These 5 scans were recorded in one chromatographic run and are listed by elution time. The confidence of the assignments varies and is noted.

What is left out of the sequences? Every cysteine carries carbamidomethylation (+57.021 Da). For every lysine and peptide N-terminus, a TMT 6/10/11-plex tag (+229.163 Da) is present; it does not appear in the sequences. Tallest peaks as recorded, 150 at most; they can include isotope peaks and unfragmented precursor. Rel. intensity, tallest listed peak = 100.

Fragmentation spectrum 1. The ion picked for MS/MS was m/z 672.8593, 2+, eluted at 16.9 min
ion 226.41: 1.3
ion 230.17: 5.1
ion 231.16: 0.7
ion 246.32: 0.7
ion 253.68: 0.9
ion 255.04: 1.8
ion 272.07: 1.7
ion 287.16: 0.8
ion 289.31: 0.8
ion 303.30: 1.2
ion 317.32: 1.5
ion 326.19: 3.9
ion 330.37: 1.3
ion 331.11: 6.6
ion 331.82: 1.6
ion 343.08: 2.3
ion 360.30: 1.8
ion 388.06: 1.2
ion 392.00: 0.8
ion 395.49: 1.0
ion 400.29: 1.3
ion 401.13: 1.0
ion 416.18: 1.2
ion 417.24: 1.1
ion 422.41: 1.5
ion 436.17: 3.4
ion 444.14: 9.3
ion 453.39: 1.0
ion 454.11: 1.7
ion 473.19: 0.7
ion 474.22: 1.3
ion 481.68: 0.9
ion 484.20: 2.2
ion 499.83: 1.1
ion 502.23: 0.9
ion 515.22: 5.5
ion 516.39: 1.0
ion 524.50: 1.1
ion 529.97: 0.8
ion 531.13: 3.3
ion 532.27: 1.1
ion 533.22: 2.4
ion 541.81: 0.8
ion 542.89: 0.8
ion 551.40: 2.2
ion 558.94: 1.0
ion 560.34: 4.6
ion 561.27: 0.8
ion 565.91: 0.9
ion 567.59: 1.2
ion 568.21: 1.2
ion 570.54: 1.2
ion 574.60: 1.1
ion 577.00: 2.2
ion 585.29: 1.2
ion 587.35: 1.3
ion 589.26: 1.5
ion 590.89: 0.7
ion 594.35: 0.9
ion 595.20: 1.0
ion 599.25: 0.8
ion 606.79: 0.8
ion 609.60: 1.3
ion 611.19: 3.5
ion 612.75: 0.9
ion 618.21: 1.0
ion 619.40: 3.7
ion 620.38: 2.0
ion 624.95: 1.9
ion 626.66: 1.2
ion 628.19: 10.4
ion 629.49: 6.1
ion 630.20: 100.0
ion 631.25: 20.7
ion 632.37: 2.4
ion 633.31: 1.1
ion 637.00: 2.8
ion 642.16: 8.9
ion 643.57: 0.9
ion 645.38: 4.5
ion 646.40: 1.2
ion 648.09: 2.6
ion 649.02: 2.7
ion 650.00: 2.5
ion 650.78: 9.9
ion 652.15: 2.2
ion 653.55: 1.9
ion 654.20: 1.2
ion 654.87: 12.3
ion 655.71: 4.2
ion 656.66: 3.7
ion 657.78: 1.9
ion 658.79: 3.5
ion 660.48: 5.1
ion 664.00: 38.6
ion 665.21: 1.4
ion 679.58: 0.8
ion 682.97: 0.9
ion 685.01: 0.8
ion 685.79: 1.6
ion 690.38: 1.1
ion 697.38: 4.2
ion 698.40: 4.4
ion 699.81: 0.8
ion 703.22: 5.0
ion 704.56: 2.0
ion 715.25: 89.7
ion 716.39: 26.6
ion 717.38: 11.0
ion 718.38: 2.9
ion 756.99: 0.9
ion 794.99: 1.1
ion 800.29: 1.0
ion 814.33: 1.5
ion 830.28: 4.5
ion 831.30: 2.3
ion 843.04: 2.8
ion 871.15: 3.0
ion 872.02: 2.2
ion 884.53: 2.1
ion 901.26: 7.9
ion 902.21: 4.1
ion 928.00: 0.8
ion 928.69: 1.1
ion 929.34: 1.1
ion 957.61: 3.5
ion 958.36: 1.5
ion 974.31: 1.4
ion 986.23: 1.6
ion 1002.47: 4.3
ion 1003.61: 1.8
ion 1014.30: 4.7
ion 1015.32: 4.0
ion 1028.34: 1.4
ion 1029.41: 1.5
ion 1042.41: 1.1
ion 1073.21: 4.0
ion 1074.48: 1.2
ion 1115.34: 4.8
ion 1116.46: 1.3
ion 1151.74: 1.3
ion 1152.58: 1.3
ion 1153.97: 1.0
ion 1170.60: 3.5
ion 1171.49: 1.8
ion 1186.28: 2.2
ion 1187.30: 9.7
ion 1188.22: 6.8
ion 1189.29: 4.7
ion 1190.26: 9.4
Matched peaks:
531.13 → y6+
628.19 → y7+
715.25 → y8+
830.28 → y9+
901.26 → y10+
1014.30 → y11+
331.11 → b1+
444.14 → b2+
515.22 → b3+
630.20 → b4+
1170.60 → b11+
343.08 → y3-NH3+
611.19 → y7-NH3+
664.00 → parent-H2O++
516.39 → b3+ iso1
532.27 → y6+ iso1
631.25 → b4+ iso1
716.39 → y8+ iso1
831.30 → y9+ iso1
902.21 → y10+ iso1
1171.49 → b11+ iso1
Best candidate: TIADSPGGGGQR - firm
Calculated mass: 1343.6996 Da; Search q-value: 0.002

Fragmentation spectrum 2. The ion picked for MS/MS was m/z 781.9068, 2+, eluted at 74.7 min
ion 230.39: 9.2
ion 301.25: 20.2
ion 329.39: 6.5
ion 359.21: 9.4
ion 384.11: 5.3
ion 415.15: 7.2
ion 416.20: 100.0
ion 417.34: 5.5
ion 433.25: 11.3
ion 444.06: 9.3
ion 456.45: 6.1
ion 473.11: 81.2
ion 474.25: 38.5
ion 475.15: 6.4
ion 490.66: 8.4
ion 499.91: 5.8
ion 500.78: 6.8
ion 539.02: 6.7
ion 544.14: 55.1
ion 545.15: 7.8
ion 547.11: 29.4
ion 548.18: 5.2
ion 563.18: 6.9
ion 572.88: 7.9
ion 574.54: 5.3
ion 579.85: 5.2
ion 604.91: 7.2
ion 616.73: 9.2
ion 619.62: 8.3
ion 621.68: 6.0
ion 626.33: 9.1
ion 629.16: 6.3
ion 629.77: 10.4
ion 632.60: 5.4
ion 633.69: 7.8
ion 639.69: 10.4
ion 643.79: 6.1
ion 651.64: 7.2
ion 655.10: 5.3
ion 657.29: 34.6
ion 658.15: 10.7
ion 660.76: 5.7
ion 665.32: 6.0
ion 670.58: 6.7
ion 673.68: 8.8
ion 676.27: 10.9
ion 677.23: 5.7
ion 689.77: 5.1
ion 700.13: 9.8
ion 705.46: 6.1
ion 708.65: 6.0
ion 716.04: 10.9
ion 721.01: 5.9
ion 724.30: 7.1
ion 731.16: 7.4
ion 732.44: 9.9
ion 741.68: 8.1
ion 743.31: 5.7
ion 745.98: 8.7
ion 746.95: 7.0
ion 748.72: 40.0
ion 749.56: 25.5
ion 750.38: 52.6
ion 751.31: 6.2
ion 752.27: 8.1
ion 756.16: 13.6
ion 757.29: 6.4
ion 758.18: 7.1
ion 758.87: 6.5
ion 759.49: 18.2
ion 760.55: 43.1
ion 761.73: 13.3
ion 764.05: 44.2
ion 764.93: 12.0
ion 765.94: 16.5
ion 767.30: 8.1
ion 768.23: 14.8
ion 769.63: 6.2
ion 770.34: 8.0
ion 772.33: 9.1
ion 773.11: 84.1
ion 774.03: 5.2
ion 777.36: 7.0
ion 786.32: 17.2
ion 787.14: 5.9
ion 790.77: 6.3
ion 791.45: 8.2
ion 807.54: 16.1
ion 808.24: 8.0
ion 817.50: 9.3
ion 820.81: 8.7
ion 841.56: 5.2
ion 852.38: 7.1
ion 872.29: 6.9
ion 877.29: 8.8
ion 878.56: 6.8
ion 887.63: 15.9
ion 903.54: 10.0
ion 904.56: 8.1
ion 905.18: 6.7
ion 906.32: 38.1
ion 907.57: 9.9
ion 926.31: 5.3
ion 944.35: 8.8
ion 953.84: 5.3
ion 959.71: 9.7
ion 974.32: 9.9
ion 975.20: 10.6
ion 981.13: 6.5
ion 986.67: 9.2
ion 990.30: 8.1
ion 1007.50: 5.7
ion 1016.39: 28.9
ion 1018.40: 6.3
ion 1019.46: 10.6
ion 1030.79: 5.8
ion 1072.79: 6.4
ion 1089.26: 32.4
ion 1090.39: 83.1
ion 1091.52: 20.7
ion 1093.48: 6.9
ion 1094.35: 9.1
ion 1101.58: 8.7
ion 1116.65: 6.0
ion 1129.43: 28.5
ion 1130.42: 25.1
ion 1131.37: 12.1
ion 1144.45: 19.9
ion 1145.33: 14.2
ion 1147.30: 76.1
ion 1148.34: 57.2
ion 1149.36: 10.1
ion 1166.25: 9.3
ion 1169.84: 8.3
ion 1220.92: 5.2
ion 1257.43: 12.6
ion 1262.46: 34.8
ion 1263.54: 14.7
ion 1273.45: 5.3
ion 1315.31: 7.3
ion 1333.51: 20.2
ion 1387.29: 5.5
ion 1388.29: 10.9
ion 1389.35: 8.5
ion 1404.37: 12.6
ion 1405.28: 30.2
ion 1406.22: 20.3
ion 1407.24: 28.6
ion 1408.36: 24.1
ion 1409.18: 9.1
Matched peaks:
547.11 → y4+
676.27 → y5+
777.36 → y6+
906.32 → y7+
1019.46 → y8+
1147.30 → y9+
1262.46 → y10+
416.20 → b2+
544.14 → b3+
657.29 → b4+
786.32 → b5+
1016.39 → b7+
1144.45 → b8+
1129.43 → y9-H2O+
768.23 → b5-H2O+
773.11 → parent-H2O++
417.34 → b2+ iso1
545.15 → b3+ iso1
548.18 → y4+ iso1
658.15 → b4+ iso1
677.23 → y5+ iso1
787.14 → b5+ iso1
1145.33 → b8+ iso1
1148.34 → y9+ iso1
1263.54 → y10+ iso1
Best candidate: ADQIETQ[Deamidated]QLMR - firm
Calculated mass: 1561.7973 Da; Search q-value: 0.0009

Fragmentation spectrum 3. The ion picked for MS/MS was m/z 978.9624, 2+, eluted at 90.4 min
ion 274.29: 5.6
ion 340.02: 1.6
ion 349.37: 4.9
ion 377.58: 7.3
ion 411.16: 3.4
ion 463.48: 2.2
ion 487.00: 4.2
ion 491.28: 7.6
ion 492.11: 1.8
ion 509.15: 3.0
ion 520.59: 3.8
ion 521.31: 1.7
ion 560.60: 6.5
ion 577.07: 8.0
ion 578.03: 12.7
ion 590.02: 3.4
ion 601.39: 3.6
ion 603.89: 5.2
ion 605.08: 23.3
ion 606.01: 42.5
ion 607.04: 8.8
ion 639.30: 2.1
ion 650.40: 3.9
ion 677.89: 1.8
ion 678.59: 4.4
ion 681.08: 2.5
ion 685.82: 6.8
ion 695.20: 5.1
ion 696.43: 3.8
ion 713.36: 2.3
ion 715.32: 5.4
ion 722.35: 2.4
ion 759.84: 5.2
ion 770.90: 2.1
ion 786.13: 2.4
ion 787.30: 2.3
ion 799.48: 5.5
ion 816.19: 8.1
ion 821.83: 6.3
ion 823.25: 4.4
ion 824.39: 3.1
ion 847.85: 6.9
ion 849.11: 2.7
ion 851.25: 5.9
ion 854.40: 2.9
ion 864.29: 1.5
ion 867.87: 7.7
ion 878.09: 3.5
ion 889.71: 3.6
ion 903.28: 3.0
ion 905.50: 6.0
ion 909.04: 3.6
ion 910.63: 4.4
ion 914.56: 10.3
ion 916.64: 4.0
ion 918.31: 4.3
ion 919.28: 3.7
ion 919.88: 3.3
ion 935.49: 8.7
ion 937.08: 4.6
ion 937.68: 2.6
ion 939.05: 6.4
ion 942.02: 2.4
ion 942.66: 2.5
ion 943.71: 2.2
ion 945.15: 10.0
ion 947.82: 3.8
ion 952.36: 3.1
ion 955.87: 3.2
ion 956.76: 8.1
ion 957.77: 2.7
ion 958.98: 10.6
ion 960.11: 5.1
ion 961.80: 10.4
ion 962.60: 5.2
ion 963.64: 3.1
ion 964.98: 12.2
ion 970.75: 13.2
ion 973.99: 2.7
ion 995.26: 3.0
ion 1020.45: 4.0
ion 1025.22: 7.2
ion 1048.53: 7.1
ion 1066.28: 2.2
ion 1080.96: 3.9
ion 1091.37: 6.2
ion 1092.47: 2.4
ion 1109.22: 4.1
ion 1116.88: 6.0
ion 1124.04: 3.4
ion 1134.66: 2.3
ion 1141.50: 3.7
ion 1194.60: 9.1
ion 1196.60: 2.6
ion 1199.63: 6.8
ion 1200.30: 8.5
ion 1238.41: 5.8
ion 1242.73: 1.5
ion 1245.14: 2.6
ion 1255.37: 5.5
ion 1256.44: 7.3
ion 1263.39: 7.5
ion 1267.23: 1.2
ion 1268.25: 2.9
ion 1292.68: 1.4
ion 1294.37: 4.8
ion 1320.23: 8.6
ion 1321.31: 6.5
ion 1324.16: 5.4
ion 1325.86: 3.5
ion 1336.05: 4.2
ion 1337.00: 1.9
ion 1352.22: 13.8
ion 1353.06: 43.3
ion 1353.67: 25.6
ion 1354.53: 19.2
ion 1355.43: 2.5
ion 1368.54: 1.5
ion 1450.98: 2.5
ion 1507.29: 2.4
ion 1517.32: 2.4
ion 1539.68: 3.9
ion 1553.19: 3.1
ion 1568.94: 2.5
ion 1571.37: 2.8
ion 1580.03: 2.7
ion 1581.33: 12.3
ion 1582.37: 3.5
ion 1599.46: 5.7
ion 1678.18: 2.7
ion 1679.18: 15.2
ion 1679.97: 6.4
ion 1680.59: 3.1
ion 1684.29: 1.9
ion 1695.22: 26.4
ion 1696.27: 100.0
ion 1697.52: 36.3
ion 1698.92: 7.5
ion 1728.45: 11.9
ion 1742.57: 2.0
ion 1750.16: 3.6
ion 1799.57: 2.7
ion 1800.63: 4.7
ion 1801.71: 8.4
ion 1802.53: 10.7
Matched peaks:
1141.50 → y11+
1353.06 → y14+
491.28 → b3+
1134.66 → b10+
799.48 → b7-NH3+
349.37 → a1+
463.48 → a3+
935.49 → a8+
492.11 → b3+ iso1
Best candidate: FGGNPGGFGNQGGFGN[Deamidated]SR - tentative / FGGNPGGFGNQ[Deamidated]GGFGNSR - tentative

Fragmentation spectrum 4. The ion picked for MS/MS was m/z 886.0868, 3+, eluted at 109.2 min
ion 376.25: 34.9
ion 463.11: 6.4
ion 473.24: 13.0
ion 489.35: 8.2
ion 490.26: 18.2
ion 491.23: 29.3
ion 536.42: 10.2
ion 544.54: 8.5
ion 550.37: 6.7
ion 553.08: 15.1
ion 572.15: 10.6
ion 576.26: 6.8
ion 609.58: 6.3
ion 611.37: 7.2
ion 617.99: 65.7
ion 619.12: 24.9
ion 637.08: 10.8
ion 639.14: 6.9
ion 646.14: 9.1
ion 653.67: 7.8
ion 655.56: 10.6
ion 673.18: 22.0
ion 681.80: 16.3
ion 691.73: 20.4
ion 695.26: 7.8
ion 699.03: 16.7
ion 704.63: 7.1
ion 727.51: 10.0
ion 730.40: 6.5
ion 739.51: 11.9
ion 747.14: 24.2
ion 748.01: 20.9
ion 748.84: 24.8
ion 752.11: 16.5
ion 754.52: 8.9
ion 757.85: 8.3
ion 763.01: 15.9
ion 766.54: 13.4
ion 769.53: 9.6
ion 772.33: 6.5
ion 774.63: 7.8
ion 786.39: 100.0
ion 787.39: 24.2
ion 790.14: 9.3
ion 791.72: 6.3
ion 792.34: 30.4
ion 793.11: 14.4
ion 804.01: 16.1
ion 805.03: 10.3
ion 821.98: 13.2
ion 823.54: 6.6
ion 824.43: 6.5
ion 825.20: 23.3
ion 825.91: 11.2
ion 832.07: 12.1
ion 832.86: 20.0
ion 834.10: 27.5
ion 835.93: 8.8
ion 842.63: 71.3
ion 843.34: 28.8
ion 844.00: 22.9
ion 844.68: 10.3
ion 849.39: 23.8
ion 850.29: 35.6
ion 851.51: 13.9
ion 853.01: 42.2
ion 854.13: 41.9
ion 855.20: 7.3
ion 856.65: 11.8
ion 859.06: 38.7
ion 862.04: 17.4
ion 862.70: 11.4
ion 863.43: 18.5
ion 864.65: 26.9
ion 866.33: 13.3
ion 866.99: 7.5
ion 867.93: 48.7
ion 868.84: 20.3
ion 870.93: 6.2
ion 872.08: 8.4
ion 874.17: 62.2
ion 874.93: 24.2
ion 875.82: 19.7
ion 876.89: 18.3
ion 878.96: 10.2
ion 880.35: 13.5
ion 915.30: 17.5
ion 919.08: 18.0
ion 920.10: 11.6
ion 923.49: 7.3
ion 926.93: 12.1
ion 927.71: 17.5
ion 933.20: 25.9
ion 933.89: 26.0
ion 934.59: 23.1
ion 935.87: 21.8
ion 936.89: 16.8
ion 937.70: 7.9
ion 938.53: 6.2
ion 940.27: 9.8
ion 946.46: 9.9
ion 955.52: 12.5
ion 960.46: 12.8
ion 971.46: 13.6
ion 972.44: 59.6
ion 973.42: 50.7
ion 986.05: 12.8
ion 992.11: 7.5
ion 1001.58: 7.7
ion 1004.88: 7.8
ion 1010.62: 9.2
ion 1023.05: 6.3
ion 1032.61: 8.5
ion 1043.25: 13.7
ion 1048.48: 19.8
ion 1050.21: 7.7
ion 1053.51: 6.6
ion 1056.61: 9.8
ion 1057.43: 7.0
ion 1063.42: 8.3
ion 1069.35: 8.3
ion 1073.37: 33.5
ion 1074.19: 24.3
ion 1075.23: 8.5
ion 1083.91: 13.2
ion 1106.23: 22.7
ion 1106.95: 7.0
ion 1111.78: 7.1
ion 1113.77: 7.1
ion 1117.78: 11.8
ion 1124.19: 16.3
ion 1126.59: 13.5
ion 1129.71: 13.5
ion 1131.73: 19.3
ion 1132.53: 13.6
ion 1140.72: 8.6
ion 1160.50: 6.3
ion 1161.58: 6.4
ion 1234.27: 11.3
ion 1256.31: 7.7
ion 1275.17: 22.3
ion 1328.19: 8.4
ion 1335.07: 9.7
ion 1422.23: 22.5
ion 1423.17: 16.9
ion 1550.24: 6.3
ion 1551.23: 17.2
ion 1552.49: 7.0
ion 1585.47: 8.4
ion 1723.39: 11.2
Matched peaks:
376.25 → y1+
490.26 → y2+
747.14 → y4+
933.20 → y6+
1048.48 → y7+
748.84 → y11++
792.34 → y12++
842.63 → y13++
935.87 → y14++
572.15 → b3+
673.18 → b4+
786.39 → b5+
972.44 → b6+
1073.37 → b7+
1160.50 → b8+
955.52 → b15++
1083.91 → b17++
730.40 → y4-NH3+
915.30 → y6-H2O+
617.99 → y9++ or y3+
787.39 → b5+ iso1
1074.19 → b7+ iso1
Best candidate: DNLTLWTSDM[Oxidation]Q[Deamidated]GDGEEQNK - good
Calculated mass: 2655.2376 Da; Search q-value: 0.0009

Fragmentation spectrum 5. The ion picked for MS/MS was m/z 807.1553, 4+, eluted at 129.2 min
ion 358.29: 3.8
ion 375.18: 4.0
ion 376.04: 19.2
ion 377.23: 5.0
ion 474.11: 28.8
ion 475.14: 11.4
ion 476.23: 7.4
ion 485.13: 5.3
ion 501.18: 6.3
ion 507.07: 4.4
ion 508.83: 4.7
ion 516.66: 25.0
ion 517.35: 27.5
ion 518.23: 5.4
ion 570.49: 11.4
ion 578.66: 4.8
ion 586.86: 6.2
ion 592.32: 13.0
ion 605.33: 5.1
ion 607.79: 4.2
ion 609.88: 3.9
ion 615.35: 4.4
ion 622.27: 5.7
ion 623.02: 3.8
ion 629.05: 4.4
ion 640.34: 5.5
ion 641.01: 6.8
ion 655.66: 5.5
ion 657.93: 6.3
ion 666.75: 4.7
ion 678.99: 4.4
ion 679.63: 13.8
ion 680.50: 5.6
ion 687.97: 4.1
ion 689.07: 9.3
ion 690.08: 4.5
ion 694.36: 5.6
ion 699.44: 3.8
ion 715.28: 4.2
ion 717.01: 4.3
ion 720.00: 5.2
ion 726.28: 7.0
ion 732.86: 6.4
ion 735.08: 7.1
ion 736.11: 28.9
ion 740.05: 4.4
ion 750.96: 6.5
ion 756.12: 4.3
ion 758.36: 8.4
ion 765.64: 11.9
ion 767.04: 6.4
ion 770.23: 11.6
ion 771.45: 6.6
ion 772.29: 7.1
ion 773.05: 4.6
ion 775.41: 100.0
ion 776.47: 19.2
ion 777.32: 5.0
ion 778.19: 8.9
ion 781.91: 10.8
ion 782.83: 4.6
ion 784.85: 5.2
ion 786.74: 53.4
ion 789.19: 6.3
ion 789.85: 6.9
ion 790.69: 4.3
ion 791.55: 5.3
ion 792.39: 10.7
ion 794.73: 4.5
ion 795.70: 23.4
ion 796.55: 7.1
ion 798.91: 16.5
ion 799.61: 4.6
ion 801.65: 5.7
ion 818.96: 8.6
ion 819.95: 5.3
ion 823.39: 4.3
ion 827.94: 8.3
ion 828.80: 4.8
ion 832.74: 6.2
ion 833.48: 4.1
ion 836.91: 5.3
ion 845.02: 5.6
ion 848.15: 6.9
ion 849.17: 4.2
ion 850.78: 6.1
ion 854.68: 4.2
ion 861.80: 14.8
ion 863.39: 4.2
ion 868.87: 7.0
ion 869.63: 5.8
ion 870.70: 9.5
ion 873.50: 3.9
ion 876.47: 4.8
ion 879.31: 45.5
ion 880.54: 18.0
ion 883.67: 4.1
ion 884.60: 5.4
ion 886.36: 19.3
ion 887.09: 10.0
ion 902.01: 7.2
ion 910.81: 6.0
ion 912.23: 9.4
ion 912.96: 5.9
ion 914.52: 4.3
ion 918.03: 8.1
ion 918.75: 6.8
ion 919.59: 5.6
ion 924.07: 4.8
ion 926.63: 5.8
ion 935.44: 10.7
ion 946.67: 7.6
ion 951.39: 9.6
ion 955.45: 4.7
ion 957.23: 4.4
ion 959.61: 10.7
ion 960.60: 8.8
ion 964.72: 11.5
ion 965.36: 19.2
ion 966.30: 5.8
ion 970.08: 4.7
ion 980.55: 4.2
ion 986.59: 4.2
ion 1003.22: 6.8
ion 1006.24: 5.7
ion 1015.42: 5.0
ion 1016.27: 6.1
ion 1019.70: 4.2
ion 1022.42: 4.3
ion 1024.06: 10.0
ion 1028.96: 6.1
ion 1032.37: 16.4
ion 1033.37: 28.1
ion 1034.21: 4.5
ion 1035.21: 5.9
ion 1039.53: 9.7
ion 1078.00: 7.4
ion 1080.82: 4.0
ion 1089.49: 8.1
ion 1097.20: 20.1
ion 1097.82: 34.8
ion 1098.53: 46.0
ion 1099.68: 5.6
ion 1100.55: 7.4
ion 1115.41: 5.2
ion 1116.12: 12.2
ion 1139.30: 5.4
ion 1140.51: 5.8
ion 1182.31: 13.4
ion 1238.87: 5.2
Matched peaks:
935.44 → y6+
1032.37 → y7+
827.94 → y12++
679.63 → b10++
736.11 → b11++
786.74 → b12++
879.31 → b14++
959.61 → b15++
1033.37 → b16++
1097.82 → b17++
1024.06 → b16-H2O++
376.04 → y1+ or y4++
Best candidate: AYHEQLSVAEITN[Deamidated]ACFEPANQM[Oxidation]VK - speculative / AYHEQ[Deamidated]LSVAEITNACFEPANQM[Oxidation]VK - speculative / AYHEQLSVAEITNACFEPAN[Deamidated]QM[Oxidation]VK - speculative / AYHEQLSVAEITNACFEPANQ[Deamidated]M[Oxidation]VK - speculative

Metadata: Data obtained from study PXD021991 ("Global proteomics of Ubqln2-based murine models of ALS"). The study covers Homo sapiens and Mus musculus. The sample: material: hippocampus; tmt channels: Ubqln2 knockout and wild type littermates mixed; method: TMT10-plex SPS-MS3, Orbitrap Fusion; fraction: 10. Proteins were proteolysed with trypsin. The experiment used CID for fragmentation. Low-resolution MS/MS; allow 0.5 m/z on fragment masses.